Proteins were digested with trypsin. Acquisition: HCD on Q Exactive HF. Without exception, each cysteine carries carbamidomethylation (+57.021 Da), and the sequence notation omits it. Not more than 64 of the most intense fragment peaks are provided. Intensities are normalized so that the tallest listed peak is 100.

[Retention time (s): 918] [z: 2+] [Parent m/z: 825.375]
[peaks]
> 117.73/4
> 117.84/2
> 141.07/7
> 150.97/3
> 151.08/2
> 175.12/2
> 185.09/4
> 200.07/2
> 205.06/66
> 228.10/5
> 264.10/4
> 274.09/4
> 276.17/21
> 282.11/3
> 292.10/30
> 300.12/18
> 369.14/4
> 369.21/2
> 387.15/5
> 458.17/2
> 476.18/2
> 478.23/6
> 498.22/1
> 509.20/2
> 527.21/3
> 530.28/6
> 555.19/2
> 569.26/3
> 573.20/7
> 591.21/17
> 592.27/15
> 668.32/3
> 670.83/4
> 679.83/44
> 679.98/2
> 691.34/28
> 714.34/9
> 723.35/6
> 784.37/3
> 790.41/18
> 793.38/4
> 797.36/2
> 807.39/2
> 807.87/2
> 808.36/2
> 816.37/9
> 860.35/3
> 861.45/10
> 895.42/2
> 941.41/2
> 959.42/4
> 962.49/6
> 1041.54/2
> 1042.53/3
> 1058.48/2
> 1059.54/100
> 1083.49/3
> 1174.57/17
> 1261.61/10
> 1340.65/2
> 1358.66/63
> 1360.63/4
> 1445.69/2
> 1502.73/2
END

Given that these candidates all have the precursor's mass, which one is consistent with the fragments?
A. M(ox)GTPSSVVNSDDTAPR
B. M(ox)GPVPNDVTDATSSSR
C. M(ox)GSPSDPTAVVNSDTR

M(ox)GSPSDPTAVVNSDTR, labeled C. Matched b and y ions stand at 5 for A, 5 for B and 23 for C.

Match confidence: 99%
Annotation:
141.07 b2-CH4SO
175.12 y1
185.09 int. SP
205.06 b2
228.10 b3-CH4SO
264.10 a3
274.09 b3-H2O
276.17 y2
282.11 int. PSD-H2O
292.10 b3
300.12 int. PSD
369.21 int. PTAV
387.15 int. SPSD
458.17 b5-H2O
476.18 b5
478.23 y4
498.22 int. PSDPT
530.28 y10 2+
569.26 int. PSDPTA
573.20 b6-H2O
591.21 b6
592.27 y5
670.83 y13-H2O 2+
679.83 y13 2+
691.34 y6
714.34 y14-H2O 2+
723.35 y14 2+
790.41 y7
793.38 parent-CH4SO 2+
816.37 parent-H2O 2+
860.35 b9
861.45 y8
895.42 b10-CH4SO
941.41 b10-H2O
959.42 b10
962.49 y9
1041.54 y10-H2O
1042.53 y10-NH3
1058.48 b11
1059.54 y10
1174.57 y11
1261.61 y12
1340.65 y13-H2O
1358.66 y13
1445.69 y14